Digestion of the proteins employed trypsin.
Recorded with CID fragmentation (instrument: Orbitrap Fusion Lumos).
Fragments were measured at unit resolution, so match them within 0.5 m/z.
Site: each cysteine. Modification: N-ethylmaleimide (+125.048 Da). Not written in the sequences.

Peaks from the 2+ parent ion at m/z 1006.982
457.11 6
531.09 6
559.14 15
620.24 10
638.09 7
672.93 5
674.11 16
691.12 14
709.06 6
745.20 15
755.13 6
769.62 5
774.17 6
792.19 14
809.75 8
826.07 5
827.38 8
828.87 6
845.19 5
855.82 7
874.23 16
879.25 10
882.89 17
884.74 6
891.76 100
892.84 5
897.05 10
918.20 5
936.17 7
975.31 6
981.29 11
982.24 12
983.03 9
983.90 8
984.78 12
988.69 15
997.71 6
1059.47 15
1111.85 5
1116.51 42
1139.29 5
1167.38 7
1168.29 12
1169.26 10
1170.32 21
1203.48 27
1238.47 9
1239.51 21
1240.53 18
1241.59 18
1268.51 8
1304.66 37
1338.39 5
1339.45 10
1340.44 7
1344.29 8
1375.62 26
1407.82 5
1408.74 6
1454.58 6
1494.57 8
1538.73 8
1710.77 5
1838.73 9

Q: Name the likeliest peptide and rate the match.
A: ETPFYATSGGQEADTGIIR (confidence 99%)

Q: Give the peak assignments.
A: y5 = 559.14, y6 = 674.11, y7 = 745.20, y8 = 874.23, y10 = 1059.47, y11 = 1116.51, y12 = 1203.48, y13 = 1304.66, y14 = 1375.62, y15 = 1538.73, y17++ = 891.76, b5 = 638.09, b6 = 709.06, b8 = 897.05, b11 = 1139.29, b12 = 1268.51, b13 = 1339.45, b14 = 1454.58, b18 = 1838.73, y17-H2O++ = 882.89, b4-H2O = 457.11, b5-H2O = 620.24, b6-H2O = 691.12, b7-H2O = 792.19, b8-H2O = 879.25, b9-H2O = 936.17, b13 13C = 1340.44

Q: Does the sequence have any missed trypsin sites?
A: None.

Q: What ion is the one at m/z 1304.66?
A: Ion y13 is the peak at m/z 1304.66: the last 13 residues (TSGGQEADTGIIR), charge 1+.